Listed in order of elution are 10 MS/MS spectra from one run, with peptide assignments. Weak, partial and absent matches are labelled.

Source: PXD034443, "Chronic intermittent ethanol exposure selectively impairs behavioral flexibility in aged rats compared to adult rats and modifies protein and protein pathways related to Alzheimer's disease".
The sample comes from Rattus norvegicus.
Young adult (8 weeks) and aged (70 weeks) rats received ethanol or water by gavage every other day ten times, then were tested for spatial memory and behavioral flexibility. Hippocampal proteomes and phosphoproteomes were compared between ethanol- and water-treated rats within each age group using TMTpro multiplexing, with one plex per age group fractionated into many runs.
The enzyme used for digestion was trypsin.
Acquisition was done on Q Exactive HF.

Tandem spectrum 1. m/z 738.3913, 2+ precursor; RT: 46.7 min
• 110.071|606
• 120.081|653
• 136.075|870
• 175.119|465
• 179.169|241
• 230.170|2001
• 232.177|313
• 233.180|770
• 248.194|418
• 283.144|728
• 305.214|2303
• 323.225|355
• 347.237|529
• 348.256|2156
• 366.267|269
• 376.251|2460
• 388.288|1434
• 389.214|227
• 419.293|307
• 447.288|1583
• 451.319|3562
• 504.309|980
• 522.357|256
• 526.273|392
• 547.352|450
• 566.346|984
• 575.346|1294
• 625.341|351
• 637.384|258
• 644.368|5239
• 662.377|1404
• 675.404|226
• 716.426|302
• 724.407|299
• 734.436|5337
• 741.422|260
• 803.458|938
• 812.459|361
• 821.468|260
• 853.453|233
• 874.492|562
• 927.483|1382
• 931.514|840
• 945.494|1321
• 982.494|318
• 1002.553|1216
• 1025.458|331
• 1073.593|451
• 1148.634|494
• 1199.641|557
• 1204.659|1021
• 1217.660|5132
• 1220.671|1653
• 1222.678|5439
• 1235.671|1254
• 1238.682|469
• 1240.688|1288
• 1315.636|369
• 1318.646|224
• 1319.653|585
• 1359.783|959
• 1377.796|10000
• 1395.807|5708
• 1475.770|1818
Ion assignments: y1 +K[+304.2071] (451.32), y2 +D (566.35), y3 +A (637.38), y4 +P (734.44), b1 +[+304.2071]-A (376.25), b2 +A (447.29), b3 +G (504.31), b4 +A (575.35), b8 (1025.46), y4-H2O (716.43), y5-H3PO4 (803.46), y6-H3PO4 (874.49), y7-H3PO4 (931.51), y8-H3PO4 (1002.55), b5-H3PO4 (644.37), b6-H3PO4 (741.42), b7-H3PO4 (812.46), b8-H3PO4 (927.48), a1 (348.26), a2 (419.29), a4 (547.35), p (1475.77), cleaved tag (305.21)
Sequence: [+304.2071]-AAGAS[+79.9663]PADK[+304.2071], 99%
PTMs: a TMTpro tag on the N-terminus, phosphorylation on S5 and a TMTpro tag on K9
Molecular formula: C48[13C]14H105N12[15N]4O22P
Mass error: +0.2 ppm
Protein's organism: Rattus norvegicus
Measured neutral mass: 1474.768 Da

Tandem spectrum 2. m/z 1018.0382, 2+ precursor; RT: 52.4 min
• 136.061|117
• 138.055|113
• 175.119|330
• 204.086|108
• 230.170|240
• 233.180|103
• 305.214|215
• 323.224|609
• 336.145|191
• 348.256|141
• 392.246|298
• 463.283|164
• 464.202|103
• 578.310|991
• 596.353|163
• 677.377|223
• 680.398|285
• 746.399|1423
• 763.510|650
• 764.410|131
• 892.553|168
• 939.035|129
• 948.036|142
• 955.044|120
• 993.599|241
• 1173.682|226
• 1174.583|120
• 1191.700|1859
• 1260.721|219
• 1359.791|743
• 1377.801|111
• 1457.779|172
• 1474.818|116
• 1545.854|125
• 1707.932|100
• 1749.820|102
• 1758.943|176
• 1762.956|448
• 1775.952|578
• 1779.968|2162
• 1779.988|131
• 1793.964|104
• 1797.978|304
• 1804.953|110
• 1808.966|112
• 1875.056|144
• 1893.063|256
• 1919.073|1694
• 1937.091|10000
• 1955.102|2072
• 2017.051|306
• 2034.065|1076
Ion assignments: y1 +R (175.12), y4 +GVK[+304.2071] (763.51), y5 +E (892.55), y6 +T (993.60), y8 +PT (1191.70), y8²⁺ (596.35), y10 +VS[+79.9663] (1457.78), b1 +[+304.2071]-S (392.25), b2 +A (463.28), b3 +D (578.31), b4 +V (677.38), y8-H2O (1173.68), y9-H3PO4 (1260.72), y10-H3PO4 (1359.79), y10-H3PO4²⁺ (680.40), y11-H3PO4 (1474.82), y12-H3PO4 (1545.85), b5-H3PO4 (746.40), b9-H3PO4 (1174.58), cleaved tag (305.21)
Sequence: [+304.2071]-SADVS[+79.9663]PTTEGVK[+304.2071]R, 99%
PTMs: a TMTpro tag on the N-terminus, phosphorylation on S5 and a TMTpro tag on K12
Molecular formula: C71[13C]14H146N19[15N]4O31P
Mass error: -1.2 ppm
Protein's organism: Rattus norvegicus
Measured neutral mass: 2034.062 Da

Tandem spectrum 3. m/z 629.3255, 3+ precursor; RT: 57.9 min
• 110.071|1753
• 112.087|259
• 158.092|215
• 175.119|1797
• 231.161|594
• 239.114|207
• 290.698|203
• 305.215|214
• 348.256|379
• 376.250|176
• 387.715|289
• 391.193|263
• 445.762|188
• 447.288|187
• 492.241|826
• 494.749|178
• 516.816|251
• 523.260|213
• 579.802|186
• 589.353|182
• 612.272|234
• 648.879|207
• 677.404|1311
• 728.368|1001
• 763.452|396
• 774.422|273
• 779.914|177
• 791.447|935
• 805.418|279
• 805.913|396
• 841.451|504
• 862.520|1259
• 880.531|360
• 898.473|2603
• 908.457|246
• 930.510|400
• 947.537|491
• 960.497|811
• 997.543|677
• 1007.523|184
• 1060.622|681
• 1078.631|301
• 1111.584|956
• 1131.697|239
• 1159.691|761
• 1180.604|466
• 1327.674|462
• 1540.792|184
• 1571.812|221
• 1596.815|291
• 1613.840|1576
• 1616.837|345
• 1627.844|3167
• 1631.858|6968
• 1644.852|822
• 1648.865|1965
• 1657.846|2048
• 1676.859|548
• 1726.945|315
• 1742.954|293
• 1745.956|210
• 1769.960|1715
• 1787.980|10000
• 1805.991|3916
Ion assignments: y1 +R (175.12), y3 +SE (391.19), y4 +T (492.24), y6 +VH (728.37), y7 +L (841.45), y8 +G (898.47), y9 +V (997.54), y10 +N (1111.58), b1²⁺ +[+304.2071]-R (231.16), b5²⁺ (494.75), b6²⁺ +G (523.26), b7²⁺ +L (579.80), y1-NH3 (158.09), y5-NH3 (612.27), y11-H3PO4 (1180.60), y12-H3PO4 (1327.67), b3-H3PO4 (677.40), b4-H3PO4 (791.45), b5-H3PO4²⁺ (445.76), b6-H3PO4 (947.54), b7-H3PO4 (1060.62), b8-H3PO4 (1159.69), b9-H3PO4²⁺ (648.88), immonium H (110.07), immonium R-NH3 (112.09), cleaved tag (305.22)
Sequence: [+304.2071]-RFS[+79.9663]NVGLVHTSER, 99%
PTMs: a TMTpro tag on the N-terminus and phosphorylation on S3
Molecular formula: C72[13C]7H130N23[15N]2O26P
Mass error: +0.8 ppm
Measured neutral mass: 1884.955 Da

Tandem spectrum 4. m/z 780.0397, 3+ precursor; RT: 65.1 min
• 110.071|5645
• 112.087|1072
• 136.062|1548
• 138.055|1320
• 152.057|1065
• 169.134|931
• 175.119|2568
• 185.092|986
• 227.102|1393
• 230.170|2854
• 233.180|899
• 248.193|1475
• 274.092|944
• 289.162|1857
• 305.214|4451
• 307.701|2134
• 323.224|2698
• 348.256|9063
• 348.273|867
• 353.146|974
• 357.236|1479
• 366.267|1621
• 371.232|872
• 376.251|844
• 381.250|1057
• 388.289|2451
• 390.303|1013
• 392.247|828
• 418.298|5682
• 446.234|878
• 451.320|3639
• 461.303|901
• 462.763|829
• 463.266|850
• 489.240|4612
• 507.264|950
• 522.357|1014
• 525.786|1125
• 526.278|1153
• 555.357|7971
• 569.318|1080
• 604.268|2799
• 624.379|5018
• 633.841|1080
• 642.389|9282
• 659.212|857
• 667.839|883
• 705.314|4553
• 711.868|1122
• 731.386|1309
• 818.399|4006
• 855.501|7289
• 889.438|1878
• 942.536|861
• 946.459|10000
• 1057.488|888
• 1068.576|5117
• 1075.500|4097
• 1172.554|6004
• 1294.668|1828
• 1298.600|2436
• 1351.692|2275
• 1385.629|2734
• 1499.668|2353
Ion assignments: y1 +R (175.12), y2 +N (289.16), y4 +AE (489.24), y5 +D (604.27), y6 +T (705.31), y7 +L (818.40), y8 +A (889.44), y9 +G (946.46), y10 +E (1075.50), y11 +P (1172.55), b1 +[+304.2071]-I (418.30), b2 +H (555.36), b3 +S (642.39), b4²⁺ +V (371.23), b5 +N (855.50), b6 +S (942.54), y10-H2O (1057.49), y13-H3PO4 (1298.60), y14-H3PO4 (1385.63), y15-H3PO4 (1499.67), b3-H2O (624.38), b6-H2O²⁺ (462.76), b8-H3PO4 (1068.58), b10-H3PO4 (1294.67), b11-H3PO4 (1351.69), b12-H3PO4²⁺ (711.87), a1 (390.30), int(PE) (227.10), immonium H (110.07), immonium R-NH3 (112.09), cleaved tag (305.21), b6-H2O²⁺+i (463.27)
Sequence: [+304.2071]-IHSVNSGS[+79.9663]PEGALTDAENR, 95%
PTMs: a TMTpro tag on the N-terminus and phosphorylation on S8
Molecular formula: C87[13C]7H154N27[15N]2O38P
Mass error: +2.1 ppm
Measured neutral mass: 2337.097 Da

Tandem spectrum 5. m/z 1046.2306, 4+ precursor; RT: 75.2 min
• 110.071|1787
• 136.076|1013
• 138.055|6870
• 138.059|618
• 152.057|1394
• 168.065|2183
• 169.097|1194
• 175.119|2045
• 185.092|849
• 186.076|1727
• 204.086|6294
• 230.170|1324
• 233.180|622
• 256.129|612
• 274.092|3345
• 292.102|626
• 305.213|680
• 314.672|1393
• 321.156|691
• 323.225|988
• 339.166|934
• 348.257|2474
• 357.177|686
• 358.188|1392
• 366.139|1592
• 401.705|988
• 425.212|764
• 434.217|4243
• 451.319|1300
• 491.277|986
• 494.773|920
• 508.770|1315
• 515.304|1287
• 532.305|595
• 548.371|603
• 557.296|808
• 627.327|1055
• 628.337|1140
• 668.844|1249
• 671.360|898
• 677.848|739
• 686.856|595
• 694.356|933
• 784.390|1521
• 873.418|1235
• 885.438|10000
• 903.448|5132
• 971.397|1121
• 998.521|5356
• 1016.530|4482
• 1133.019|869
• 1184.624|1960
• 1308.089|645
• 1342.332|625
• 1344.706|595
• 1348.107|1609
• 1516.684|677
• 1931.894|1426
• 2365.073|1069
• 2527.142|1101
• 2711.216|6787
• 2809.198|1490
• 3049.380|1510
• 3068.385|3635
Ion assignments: y1 +R (175.12), y4 +PSR (515.30), y8 (971.40), b2 +[+304.2071]-GE (491.28), b3 +H (628.34), b3²⁺ (314.67), b4²⁺ +S (358.19), b5²⁺ +S (401.71), b6 +T (903.45), b7 +L (1016.53), b7²⁺ (508.77), b8²⁺ +P (557.30), b9 +A (1184.62), b11²⁺ +ST (686.86), y6-H3PO4 (671.36), y8-H3PO4 (873.42), y18-H3PO4 (1931.89), y23-H3PO4 (2365.07), y25-H3PO4²⁺ (1308.09), y30-H3PO4 (3068.39), b5-H2O (784.39), b6-H2O (885.44), b7-H2O (998.52), b10-H2O²⁺ (627.33), b11-H2O²⁺ (677.85), int(PA) (169.10), int(PS) (185.09), int(PAS) (256.13), int(PAST) (357.18), immonium H (110.07), immonium Y (136.08), cleaved tag (305.21)
Sequence: [+304.2071]-GEHSSTLPASTPSYTSGTSPTSLSSLEEDSDSS[+79.9663]PSRR, 60% / [+304.2071]-GEHSSTLPASTPSYTSGTSPTSLSSLEEDSDS[+79.9663]SPSRR, 25% / something unlisted, 15%
Positional isomers that this scan does not fully resolve.
Protein's organism: Rattus norvegicus
Measured neutral mass: 4180.893 Da

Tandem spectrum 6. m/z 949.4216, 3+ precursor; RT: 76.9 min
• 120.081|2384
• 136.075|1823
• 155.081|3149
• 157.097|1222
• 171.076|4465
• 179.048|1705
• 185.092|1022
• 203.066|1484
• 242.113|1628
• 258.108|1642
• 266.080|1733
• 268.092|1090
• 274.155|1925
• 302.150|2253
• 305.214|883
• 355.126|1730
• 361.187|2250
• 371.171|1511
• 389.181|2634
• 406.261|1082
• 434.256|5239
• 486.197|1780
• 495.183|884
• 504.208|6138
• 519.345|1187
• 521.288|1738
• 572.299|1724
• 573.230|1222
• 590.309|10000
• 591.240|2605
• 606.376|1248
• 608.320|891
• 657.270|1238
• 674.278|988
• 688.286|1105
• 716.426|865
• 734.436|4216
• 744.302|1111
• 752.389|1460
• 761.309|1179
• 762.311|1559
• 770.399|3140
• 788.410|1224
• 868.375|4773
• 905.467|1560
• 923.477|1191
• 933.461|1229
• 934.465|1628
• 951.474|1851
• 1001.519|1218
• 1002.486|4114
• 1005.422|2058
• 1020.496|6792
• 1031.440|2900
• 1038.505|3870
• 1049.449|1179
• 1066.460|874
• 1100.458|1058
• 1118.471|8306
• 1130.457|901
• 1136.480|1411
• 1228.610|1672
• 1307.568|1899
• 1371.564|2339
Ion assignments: y1 +C[+57.0215] (179.05), y2 +S (266.08), y10 (1130.46), y13 +PSG (1371.56), b1 +[+304.2071]-T (406.26), b2 +L (519.35), b3 +S (606.38), b4 +Q (734.44), y10-CH4SO (1066.46), y13-CH4SO (1307.57), b4-H2O (716.43), cleaved tag (305.21)
Sequence: [+304.2071]-TLSQS[+79.9663]SESGTLPSGPPGHTM[+15.9949]EVSC[+57.0215], 50% / [+304.2071]-TLSQSS[+79.9663]ESGTLPSGPPGHTM[+15.9949]EVSC[+57.0215], 35% / something unlisted, 15%
Positional isomers that this scan does not fully resolve.
Protein's organism: Rattus norvegicus
Measured neutral mass: 2845.243 Da

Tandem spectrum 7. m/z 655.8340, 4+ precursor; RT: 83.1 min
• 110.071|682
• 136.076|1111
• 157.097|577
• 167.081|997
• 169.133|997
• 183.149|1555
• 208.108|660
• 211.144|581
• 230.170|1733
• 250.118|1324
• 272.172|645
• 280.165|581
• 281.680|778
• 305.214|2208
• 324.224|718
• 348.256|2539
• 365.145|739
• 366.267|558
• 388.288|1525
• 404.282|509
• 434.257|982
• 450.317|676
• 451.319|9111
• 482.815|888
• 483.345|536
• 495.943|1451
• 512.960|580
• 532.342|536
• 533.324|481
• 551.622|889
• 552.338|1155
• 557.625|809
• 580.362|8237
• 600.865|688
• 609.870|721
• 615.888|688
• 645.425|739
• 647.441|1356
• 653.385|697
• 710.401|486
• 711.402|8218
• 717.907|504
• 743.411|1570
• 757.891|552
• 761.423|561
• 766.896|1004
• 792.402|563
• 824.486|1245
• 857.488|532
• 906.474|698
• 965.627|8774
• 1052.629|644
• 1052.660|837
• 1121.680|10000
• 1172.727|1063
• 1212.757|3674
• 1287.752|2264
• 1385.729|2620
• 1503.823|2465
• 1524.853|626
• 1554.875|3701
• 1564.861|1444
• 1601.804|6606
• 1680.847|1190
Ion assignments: y1 +K[+304.2071] (451.32), y2 +E (580.36), y3 +M (711.40), y4 +L (824.49), b1 +[+304.2071]-E (434.26), b2 +V (533.32), b3 +K[+304.2071] (965.63), b4 +S (1052.66), b8²⁺ (766.90), y2-H2O²⁺ (281.68), b5-H3PO4 (1121.68), b6-H3PO4²⁺ (609.87), b7-H2O (1385.73), b7-H3PO4²⁺ (653.39), b8-H3PO4²⁺ (717.91), b8-H2O²⁺ (757.89), b9-H3PO4 (1601.80), b11-H3PO4²⁺ (906.47), int(PL-CO) (183.15), int(PL) (211.14), cleaved tag (305.21)
Sequence: [+304.2071]-EVK[+304.2071]SS[+79.9663]PSES[+79.9663]PLMEK[+304.2071], 95%
PTMs: a TMTpro tag on the N-terminus, a TMTpro tag on K3, phosphorylation on S5, phosphorylation on S9 and a TMTpro tag on K14
Molecular formula: C89[13C]21H187N19[15N]6O40P2S
Mass error: -0.8 ppm
Protein's organism: Rattus norvegicus
Measured neutral mass: 2619.307 Da

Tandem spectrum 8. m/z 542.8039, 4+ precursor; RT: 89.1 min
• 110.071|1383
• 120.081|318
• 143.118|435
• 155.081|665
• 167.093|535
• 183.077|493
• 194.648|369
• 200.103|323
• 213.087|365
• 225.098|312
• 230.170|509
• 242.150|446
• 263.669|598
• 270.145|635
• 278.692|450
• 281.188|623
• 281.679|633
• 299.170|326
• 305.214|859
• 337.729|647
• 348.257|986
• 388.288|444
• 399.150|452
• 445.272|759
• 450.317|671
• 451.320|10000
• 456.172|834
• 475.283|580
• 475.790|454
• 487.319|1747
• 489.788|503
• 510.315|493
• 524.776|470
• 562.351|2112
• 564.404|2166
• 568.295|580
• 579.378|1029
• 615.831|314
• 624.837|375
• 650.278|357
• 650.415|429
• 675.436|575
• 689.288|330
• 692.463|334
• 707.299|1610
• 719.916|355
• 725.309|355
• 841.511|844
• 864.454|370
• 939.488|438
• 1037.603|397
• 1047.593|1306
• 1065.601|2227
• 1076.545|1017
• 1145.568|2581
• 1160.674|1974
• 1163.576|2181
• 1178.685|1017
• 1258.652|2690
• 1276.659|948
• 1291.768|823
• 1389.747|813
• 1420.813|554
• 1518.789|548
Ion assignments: y1 +K[+304.2071] (451.32), y2 +Q (579.38), y3 +A (650.42), b6 (939.49), b7 +H (1076.55), b8 +S (1163.58), b9 +L (1276.66), b10 +I (1389.75), b11 +E (1518.79), y2-NH3 (562.35), y2-NH3²⁺ (281.68), b2-H3PO4 (487.32), b5-H2O (864.45), b6-H3PO4 (841.51), b7-H3PO4²⁺ (489.79), b8-H3PO4 (1065.60), b8-H2O (1145.57), b9-H3PO4 (1178.69), b9-H2O (1258.65), b10-H3PO4 (1291.77), b11-H3PO4 (1420.81), int(AQ) (200.10), int(HS) (225.10), immonium H (110.07), cleaved tag (305.21)
Sequence: [+304.2071]-LS[+79.9663]PTVGHSLIEAQK[+304.2071], 98%
PTMs: a TMTpro tag on the N-terminus, phosphorylation on S2 and a TMTpro tag on K14
Molecular formula: C81[13C]14H161N20[15N]4O30P
Mass error: -1.6 ppm
Protein's organism: Rattus norvegicus
Measured neutral mass: 2167.186 Da

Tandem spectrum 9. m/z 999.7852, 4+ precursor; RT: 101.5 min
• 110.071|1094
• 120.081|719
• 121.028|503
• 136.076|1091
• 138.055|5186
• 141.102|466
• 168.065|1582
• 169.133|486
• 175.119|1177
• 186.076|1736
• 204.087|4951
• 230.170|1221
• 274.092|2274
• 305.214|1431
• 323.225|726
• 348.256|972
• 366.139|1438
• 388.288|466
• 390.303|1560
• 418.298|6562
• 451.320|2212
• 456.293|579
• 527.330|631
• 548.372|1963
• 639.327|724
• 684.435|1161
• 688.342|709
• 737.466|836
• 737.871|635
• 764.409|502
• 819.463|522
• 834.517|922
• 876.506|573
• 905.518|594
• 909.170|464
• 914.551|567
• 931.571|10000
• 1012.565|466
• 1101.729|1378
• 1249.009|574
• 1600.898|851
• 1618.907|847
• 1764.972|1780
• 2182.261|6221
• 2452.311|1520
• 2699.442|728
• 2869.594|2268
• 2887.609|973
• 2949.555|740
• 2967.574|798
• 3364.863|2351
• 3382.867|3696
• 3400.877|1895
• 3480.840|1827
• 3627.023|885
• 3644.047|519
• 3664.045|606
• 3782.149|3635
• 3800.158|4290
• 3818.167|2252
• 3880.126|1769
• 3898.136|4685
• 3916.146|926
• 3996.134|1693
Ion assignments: y1 +R (175.12), y4 +PLA (456.29), y5 +A (527.33), y7 +PI (737.47), y8 +P (834.52), y9 +P (931.57), b1 +[+304.2071]-L (418.30), b5 (1101.73), y9-NH3 (914.55), y16-H3PO4 (1618.91), y31-H3PO4 (3480.84), b16-H3PO4 (2182.26), b23-H3PO4 (2967.57), a1 (390.30), p (3996.13), int(PPGK[+304.2071]) (684.44), immonium H (110.07), immonium F (120.08), cleaved tag (305.21)
Sequence: [+304.2071]-LPPGK[+304.2071]PGVGDVSRPFS[+79.9663]PPIHSSS[+79.9663]PPPIAPLAR, 50% / [+304.2071]-LPPGK[+304.2071]PGVGDVSRPFS[+79.9663]PPIHS[+79.9663]SSPPPIAPLAR, 20% / [+304.2071]-LPPGK[+304.2071]PGVGDVSRPFS[+79.9663]PPIHSS[+79.9663]SPPPIAPLAR, 15% / something unlisted, 15%
Positional isomers that this scan does not fully resolve.
Measured neutral mass: 3995.112 Da

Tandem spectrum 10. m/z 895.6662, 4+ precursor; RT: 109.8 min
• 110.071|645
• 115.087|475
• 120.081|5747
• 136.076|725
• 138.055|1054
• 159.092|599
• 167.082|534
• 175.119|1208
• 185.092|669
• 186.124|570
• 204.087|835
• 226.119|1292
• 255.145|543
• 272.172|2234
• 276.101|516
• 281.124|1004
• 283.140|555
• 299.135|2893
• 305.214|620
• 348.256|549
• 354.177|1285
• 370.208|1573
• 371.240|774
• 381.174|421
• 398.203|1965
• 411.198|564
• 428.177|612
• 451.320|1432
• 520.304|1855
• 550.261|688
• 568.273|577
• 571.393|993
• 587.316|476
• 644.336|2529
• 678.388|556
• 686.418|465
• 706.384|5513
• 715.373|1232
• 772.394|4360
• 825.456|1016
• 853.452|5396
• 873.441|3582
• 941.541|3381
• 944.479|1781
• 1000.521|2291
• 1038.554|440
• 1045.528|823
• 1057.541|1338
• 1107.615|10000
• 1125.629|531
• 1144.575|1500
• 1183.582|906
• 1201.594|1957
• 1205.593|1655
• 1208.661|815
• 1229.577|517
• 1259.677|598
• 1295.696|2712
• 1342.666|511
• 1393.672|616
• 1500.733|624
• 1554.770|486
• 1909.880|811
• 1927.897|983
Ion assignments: y1 +R (175.12), y2 +P (272.17), y3 +V (371.24), y3²⁺ (186.12), y5 +SE (587.32), y6 +G (644.34), y7 +A (715.37), y8 +G (772.39), y9 +T (873.44), y10 +A (944.48), y11 +T (1045.53), b3 +[+304.2071]-SGA (520.30), b4 +W (706.38), b5 +F (853.45), b6 +F (1000.52), b7 +G (1057.54), b8 +S (1144.58), b9 +G (1201.59), b12 +PQQ (1554.77), y2-NH3 (255.15), y13-H3PO4 (1229.58), y14-H3PO4 (1342.67), y16-H3PO4 (1500.73), y20-H3PO4 (1927.90), b9-H2O (1183.58), a4 (678.39), a5 (825.46), int(PS-H2O) (167.08), int(PS) (185.09), int(PQ) (226.12), int(GPQ) (283.14), int(GSGP) (299.14), int(PQQ) (354.18), int(GPQQ) (411.20), int(PSQD) (428.18), immonium F (120.08), immonium W (159.09), cleaved tag (305.21)
Sequence: [+304.2071]-SGAWFFGSGPQQPSQDGTLS[+79.9663]DTATGAGSEVPR, 90%
PTMs: a TMTpro tag on the N-terminus and phosphorylation on S20
Molecular formula: C145[13C]7H229N40[15N]2O56P
Mass error: +2.3 ppm
Protein's organism: Rattus norvegicus
Measured neutral mass: 3578.636 Da